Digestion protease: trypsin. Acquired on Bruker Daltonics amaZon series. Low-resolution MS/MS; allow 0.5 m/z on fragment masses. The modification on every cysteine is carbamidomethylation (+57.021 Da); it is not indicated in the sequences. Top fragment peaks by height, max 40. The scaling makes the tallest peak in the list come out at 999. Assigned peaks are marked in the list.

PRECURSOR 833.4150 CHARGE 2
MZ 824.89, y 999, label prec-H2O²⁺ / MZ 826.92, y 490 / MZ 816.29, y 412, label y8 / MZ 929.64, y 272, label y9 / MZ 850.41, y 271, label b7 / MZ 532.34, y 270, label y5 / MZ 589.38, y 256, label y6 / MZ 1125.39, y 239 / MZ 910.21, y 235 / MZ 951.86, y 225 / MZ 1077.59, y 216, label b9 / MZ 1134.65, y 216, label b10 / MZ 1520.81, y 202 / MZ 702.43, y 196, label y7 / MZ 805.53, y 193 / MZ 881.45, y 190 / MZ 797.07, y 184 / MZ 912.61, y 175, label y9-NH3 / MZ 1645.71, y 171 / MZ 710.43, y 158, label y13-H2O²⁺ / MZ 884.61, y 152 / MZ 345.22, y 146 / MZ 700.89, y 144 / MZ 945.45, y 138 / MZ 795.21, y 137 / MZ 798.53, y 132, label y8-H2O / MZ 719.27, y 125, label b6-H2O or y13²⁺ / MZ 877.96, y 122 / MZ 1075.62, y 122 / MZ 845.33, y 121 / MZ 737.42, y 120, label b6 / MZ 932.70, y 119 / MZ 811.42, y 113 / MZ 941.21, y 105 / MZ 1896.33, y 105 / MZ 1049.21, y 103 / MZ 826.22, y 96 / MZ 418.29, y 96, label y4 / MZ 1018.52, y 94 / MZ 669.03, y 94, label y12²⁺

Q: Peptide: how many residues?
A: 15 amino acid residues.

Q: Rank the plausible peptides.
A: DITFEMLNLGNSLAK
Certainty: 0.99
Not ruled out: none found

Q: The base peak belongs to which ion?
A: m/z 824.89 is identified as prec-H2O²⁺, representing the whole peptide after loss of water.

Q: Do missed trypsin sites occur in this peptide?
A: None present.